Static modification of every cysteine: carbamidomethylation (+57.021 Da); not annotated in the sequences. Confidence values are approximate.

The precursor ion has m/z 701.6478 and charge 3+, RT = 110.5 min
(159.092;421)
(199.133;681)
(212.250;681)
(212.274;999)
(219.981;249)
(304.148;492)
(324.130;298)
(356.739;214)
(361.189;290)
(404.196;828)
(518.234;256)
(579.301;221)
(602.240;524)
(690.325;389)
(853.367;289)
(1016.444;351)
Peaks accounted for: 159.092 [imm(W)], 324.130 [b(3)], 404.196 [y(3)], 518.234 [y(4)], 602.240 [b(5)], 690.325 [y(6)], 1016.444 [y(8)]
Possible identities:
1. DAHMFWWLYYATNPCK | probable, 90%
Mods: only the fixed ones
Explained intensity: 43%
Organism: Mus musculus
Precursor neutral mass: 2101.922 Da

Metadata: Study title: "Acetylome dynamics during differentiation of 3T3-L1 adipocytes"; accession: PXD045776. Sample organism: Mus musculus. Proteolysis: trypsin. MS used: Q Exactive HF.